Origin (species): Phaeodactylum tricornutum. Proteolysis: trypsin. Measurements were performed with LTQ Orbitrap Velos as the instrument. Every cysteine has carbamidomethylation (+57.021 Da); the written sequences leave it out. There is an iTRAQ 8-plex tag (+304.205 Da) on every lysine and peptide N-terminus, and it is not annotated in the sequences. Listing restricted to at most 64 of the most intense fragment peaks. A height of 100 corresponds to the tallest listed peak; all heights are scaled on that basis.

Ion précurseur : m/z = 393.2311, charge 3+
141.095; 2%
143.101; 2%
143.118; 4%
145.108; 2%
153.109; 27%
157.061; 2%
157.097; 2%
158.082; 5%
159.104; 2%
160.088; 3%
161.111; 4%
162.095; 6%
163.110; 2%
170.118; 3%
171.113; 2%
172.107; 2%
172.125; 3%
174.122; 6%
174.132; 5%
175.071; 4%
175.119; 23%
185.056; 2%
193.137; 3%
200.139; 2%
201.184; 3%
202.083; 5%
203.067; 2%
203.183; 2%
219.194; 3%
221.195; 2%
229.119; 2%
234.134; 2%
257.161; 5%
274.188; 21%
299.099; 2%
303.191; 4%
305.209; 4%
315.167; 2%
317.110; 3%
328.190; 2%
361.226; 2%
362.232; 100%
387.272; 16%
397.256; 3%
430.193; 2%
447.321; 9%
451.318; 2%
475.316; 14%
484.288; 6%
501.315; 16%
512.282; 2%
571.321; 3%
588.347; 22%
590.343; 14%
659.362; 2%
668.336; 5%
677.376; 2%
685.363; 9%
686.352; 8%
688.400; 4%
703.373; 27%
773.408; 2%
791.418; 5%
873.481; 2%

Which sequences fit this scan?
1. GIDSNIVR (0.99)

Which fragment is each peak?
{"y1": 175.119, "y2": 274.188, "y3": 387.272, "y4": 501.315, "y5": 588.347, "y6": 703.373, "b1": 362.232, "b2": 475.316, "b3": 590.343, "b4": 677.376, "b5": 791.418, "y2-NH3": 257.161, "y4-NH3": 484.288, "y5-NH3": 571.321, "y6-H2O": 685.363, "y6-NH3": 686.352, "b4-H2O": 659.362, "b5-H2O": 773.408, "a2": 447.321, "int. DS-CO": 175.071, "int. DS-H2O": 185.056, "int. SN": 202.083, "int. DS": 203.067, "int. ID": 229.119, "int. DSN-H2O": 299.099, "int. SNI": 315.167, "int. DSN": 317.110, "int. IDSN": 430.193}